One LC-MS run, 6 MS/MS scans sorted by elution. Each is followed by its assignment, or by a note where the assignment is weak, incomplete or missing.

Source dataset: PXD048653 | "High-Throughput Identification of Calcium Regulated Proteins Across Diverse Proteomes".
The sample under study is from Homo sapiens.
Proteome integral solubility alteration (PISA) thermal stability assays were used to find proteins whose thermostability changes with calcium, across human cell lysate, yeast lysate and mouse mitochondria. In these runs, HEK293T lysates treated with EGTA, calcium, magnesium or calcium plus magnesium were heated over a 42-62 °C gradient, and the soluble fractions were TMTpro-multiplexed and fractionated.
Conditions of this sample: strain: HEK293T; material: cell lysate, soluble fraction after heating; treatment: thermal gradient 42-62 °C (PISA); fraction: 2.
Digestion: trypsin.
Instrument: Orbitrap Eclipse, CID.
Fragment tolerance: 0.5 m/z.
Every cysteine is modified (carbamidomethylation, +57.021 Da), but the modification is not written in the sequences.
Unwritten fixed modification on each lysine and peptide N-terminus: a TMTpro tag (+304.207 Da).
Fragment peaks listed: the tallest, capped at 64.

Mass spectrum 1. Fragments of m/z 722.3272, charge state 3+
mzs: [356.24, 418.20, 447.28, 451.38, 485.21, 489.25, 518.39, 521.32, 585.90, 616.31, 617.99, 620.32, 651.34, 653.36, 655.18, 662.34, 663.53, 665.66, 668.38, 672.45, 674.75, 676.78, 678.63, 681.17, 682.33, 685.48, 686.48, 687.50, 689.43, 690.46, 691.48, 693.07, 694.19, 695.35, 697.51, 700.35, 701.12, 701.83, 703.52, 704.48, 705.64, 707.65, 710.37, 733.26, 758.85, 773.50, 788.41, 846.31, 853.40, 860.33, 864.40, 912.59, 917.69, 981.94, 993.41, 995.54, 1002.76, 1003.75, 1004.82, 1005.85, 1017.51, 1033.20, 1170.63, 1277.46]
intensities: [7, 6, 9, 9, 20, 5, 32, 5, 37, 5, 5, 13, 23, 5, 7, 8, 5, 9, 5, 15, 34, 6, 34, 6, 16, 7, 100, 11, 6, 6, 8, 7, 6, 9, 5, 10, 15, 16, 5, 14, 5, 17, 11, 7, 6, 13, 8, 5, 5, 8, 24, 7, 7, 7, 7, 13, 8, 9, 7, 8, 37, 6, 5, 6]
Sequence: AAAPAPEEEMDECEQAL
Reliability: high, 90%
Protein: Elongation factor 1-gamma (EEF1G, P26641) | Taxon: Homo sapiens | Peptide ends: one end was not made by the enzyme | Order not shown by the fragments: A1-A2, P4-A5, P6-E7, D11-E12, E14-Q15
Assigned peaks: 620.32 -> y5+, 864.40 -> y7+, 995.54 -> y8+, 447.28 -> b2+, 518.39 -> b3+, 686.48 -> b5+, 912.59 -> b7+, 521.32 -> b8++, 1170.63 -> b9+, 585.90 -> b9++, 651.34 -> b10++, 773.50 -> b12++, 853.40 -> b13++, 981.94 -> b15++, 1017.51 -> b16++, 846.31 -> y7-H2O+, 668.38 -> b5-H2O+, 687.50 -> b5+ iso1

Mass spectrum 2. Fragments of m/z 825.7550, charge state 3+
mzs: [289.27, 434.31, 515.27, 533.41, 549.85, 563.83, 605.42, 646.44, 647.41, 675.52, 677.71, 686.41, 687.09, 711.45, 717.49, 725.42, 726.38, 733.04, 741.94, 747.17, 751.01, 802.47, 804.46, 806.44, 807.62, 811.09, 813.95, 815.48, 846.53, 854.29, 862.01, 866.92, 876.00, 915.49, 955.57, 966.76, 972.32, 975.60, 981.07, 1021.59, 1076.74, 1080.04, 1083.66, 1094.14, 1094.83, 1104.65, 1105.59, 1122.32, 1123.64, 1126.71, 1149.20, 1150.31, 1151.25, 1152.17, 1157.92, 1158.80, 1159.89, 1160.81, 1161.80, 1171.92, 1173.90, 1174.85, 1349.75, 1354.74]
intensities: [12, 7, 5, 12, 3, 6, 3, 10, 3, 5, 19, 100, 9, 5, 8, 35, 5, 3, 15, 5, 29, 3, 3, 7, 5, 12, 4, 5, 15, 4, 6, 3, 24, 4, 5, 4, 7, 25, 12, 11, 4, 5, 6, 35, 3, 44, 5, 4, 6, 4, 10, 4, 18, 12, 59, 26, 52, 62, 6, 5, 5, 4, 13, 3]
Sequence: EVIAEEEPPTVTEPLPENR and a sodium ion in place of a proton (+21.982 Da), position not fixed by the fragments
Reliability: high, 90%
Protein: A-kinase anchor protein 12 (AKAP12, Q02952) | Taxon: Homo sapiens
Assigned peaks: 289.27 -> y2+, 515.27 -> y4+, 725.42 -> y6+, 955.57 -> y8+, 1349.75 -> y12+, 675.52 -> y12++, 751.01 -> y13++, 815.48 -> y14++, 1021.59 -> y18++, 434.31 -> b1+, 533.41 -> b2+, 646.44 -> b3+, 717.49 -> b4+, 846.53 -> b5+, 975.60 -> b6+, 1126.71 -> b7+, 711.45 -> b10++, 876.00 -> b13++, 981.07 -> b15++, 1094.14 -> b17++, 1151.25 -> b18++, 741.94 -> y13-H2O++, 806.44 -> y14-H2O++, 802.47 -> b12-H2O++, 647.41 -> b3+ iso1, 726.38 -> y6+ iso1

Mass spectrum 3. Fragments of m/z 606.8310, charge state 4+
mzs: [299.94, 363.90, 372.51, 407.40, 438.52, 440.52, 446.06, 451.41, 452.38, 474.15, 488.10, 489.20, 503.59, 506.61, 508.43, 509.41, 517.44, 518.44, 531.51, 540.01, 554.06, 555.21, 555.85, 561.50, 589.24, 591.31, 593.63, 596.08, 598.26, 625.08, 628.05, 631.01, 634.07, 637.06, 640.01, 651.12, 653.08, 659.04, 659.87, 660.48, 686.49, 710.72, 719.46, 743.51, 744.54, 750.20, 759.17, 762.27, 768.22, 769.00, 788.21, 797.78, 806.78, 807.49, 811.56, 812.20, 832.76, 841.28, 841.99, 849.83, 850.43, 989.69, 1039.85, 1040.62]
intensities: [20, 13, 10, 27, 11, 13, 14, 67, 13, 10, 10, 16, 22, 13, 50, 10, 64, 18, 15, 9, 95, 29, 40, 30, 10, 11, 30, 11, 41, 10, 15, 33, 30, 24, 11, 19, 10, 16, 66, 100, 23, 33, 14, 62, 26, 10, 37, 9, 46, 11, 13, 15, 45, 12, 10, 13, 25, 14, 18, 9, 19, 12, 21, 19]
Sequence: VLPEFDTPGHTLSW[Dioxidation]GK
Reliability: high, 90%
Protein: Beta-hexosaminidase subunit beta (HEXB, P07686) | Taxon: Homo sapiens | Order not shown by the fragments: V1-L2, P3-E4, P8-G9, H10-T11, S13-W14
Assigned peaks: 451.41 -> y1+, 508.43 -> y2+, 407.40 -> y4++, 659.87 -> y9++, 710.72 -> y10++, 768.22 -> y11++, 517.44 -> b2+, 743.51 -> b4+, 631.01 -> b9++, 750.20 -> b11++, 806.78 -> b12++, 452.38 -> y1+ iso1, 509.41 -> y2+ iso1, 518.44 -> b2+ iso1, 744.54 -> b4+ iso1

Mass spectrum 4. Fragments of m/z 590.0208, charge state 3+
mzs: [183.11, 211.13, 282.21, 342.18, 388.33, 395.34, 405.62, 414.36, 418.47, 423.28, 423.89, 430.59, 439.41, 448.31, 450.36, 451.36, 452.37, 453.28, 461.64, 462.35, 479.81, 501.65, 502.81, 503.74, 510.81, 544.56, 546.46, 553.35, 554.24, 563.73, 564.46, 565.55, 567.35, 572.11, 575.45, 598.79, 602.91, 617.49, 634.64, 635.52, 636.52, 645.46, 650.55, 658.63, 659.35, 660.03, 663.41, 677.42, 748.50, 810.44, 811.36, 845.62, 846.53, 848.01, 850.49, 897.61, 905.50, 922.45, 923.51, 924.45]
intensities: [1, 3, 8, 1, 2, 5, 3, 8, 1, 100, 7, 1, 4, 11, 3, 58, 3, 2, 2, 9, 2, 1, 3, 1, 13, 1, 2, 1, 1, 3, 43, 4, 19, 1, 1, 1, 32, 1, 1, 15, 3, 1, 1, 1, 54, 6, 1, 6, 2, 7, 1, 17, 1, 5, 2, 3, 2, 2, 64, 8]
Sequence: W[Trp->Kynurenin]EDAIPLALK
Reliability: high, 85%
Protein: Leukotriene A-4 hydrolase (LTA4H, P09960) | Taxon: Homo sapiens | Order not shown by the fragments: W1-A4
Assigned peaks: 451.36 -> y1+, 564.46 -> y2+, 635.52 -> y3+, 845.62 -> y5+, 423.28 -> y5++, 810.44 -> b4+, 923.51 -> b5+, 462.35 -> b5++, 510.81 -> b6++, 567.35 -> b7++, 602.91 -> b8++, 659.35 -> b9++, 414.36 -> y5-H2O++, 452.37 -> y1+ iso1, 565.55 -> y2+ iso1, 636.52 -> y3+ iso1, 811.36 -> b4+ iso1, 846.53 -> y5+ iso1, 924.45 -> b5+ iso1

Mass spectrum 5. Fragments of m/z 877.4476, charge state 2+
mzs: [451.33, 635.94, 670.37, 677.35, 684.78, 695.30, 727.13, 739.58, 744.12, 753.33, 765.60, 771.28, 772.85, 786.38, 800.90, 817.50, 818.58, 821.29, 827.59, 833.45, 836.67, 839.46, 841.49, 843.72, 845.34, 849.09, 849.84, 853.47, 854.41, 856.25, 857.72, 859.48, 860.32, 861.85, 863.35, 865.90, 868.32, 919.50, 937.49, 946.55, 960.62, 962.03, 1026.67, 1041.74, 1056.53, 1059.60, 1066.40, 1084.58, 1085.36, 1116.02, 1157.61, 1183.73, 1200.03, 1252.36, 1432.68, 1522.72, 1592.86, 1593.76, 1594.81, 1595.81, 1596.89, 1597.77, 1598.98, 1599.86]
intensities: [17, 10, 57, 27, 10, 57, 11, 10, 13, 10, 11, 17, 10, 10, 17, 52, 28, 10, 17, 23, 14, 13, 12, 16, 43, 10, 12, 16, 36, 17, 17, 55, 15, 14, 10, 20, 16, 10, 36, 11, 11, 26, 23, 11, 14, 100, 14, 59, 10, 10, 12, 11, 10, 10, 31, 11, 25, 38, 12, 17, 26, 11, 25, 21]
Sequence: W[Dioxidation]GDIEFPPPFGR
Reliability: low, 40%
Assigned peaks: 670.37 -> y6+, 817.50 -> y7+, 946.55 -> y8+, 1059.60 -> y9+, 695.30 -> b3+, 937.49 -> b5+, 1084.58 -> b6+, 1522.72 -> b10+, 1157.61 -> y10-NH3+, 677.35 -> b3-H2O+, 919.50 -> b5-H2O+, 1056.53 -> a6+, 868.32 -> parent-H2O++, 818.58 -> y7+ iso1

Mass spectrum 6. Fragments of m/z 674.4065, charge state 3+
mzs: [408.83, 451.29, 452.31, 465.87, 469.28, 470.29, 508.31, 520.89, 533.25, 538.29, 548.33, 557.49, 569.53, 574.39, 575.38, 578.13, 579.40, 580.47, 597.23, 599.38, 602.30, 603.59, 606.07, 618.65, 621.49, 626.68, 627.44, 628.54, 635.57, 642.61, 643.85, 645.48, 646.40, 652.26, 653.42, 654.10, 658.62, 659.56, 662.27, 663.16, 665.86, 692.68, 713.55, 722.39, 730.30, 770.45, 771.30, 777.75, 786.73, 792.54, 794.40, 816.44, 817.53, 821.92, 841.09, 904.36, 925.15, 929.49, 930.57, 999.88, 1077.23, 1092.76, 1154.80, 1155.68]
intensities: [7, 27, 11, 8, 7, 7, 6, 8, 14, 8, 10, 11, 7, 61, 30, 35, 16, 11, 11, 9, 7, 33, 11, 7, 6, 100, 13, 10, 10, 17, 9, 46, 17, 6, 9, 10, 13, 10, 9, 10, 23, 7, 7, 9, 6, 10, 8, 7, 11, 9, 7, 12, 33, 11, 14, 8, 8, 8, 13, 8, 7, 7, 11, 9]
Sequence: VLGVPPPQIFW[Dioxidation]K
Reliability: high, 90%
Protein: Palladin (PALLD, Q8WX93) | Taxon: Homo sapiens | Order not shown by the fragments: V1-G3, V4-P5, P7-Q8, F10-W11
Assigned peaks: 451.29 -> y1+, 816.44 -> y3+, 408.83 -> y3++, 929.49 -> y4+, 1154.80 -> y6+, 578.13 -> y6++, 626.68 -> y7++, 574.39 -> b3+, 770.45 -> b5+, 1092.76 -> b8+, 603.59 -> b9++, 652.26 -> y2-NH3+, 645.48 -> a4+, 452.31 -> y1+ iso1, 575.38 -> b3+ iso1, 1155.68 -> y6+ iso1